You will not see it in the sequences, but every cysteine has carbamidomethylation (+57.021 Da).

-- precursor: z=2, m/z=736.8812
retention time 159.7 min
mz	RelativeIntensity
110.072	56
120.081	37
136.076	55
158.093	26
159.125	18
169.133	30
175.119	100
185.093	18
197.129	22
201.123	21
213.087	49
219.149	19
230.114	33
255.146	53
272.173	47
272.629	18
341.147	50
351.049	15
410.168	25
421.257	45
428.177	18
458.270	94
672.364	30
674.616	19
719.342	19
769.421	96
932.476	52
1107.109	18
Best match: PDQSLYPVDSVPR
How sure: 99%
Also possible: none
PTMs: none
Chemical formula: C65H101N17O22
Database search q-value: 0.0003
Neutral mass: 1471.748 Da
Stretches of unproven order: P1-D2, V8-D9, S10-V11
Ion assignments:
m/z 136.076: Imm-Y
m/z 158.093: y1-17
m/z 169.133: int. PV-28
m/z 175.119: y1
m/z 185.093: a2
m/z 197.129: int. PV
m/z 201.123: int. SL
m/z 213.087: b2
m/z 255.146: y2-17
m/z 272.173: y2
m/z 341.147: b3
m/z 410.168: b4-18
m/z 428.177: b4
m/z 458.270: y4
m/z 672.364: y6
m/z 769.421: y7
m/z 932.476: y8

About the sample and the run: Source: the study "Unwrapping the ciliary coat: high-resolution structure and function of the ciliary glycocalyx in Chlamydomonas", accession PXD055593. Taxon: Chlamydomonas reinhardtii. The peptides come from proteins digested with trypsin. Fragmentation by HCD; spectra measured on Q Exactive HF.